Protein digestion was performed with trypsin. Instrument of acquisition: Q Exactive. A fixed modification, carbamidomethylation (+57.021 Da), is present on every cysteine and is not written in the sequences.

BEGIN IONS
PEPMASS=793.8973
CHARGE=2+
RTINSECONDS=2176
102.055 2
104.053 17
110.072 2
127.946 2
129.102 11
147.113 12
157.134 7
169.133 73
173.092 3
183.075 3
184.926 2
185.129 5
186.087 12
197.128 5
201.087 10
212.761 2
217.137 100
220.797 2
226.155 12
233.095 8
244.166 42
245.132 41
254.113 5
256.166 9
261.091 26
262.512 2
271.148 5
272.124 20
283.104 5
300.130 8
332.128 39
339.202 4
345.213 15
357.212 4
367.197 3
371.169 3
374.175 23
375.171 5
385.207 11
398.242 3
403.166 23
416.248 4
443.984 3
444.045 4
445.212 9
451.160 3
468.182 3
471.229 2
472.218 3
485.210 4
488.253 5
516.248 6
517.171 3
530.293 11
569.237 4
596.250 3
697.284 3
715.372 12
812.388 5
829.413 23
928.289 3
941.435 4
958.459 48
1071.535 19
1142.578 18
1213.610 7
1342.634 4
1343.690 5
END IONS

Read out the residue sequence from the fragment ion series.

Neutral precursor mass: 1585.780 Da, from m/z 793.8973 at charge 2+.

y series read C-terminus first; origin at water plus a proton (19.018):
y1 147.113: +128.095 = K
y2 244.166: +97.053 = P
y3 345.213: +101.047 = T
y4 416.248: +71.035 = A
y5 530.293: +114.045 = N
y7 715.372: +185.079 = a gap that may be A + N, or G + Q (this step gives no order)
y8 829.413: +114.041 = N
y9 958.459: +129.046 = E
y10 1071.535: +113.076 = L/I
y11 1142.578: +71.043 = A
y12 1213.610: +71.032 = A
Gap from the last y ion to MH+: 373.18 = an unread stretch

The b ions, taken from the N-terminus, build up from a proton (1.007):
b2 245.132: +244.125 = a gap that may be F + P, or L/I + M (this step gives no order)
b3 374.175: +129.043 = E
b4 445.212: +71.037 = A
b5 516.248: +71.036 = A

These steps get as far as [244.125 Da]EAALEN[185.079 Da]NATPK, leaving the gaps open. Read L as L or I.

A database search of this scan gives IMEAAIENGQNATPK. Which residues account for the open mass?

244.125 Da is IM, whose residues add up to 244.125.
185.079 Da is GQ, whose residues add up to 185.080.
Whole peptide: calculated 1585.777 Da, measured 1585.780.

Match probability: 0.99
Matched peaks:
a(2): 217.137
y(9): 958.459
y(2): 244.166
b(2): 245.132
int(MEA): 332.128
int(ME): 261.091
b(3): 374.175
int(MEAA): 403.166
y(8): 829.413
int(EAA): 272.124
y(10): 1071.535
y(11): 1142.578
immonium M: 104.053
y(3): 345.213
y(7): 715.372
y(2)-H2O: 226.155
int(GQ): 186.087
y(1): 147.113
y(5): 530.293
y(1)-H2O: 129.102
int(EAAI): 385.207
int(EA): 201.087
b(4): 445.212
int(AAI): 256.166
int(NGQ): 300.130
int(ME-CO): 233.095
y(12): 1213.610
int(AI-CO): 157.134
b(5): 516.248
y(8)-NH3: 812.388
int(EAA-H2O): 254.113
int(AI): 185.129
a(5): 488.253
y(9)-NH3: 941.435
y(4): 416.248
int(AT): 173.092
y(4)-H2O: 398.242
int(EA-H2O): 183.075
int(GQNA): 371.169
immonium E: 102.055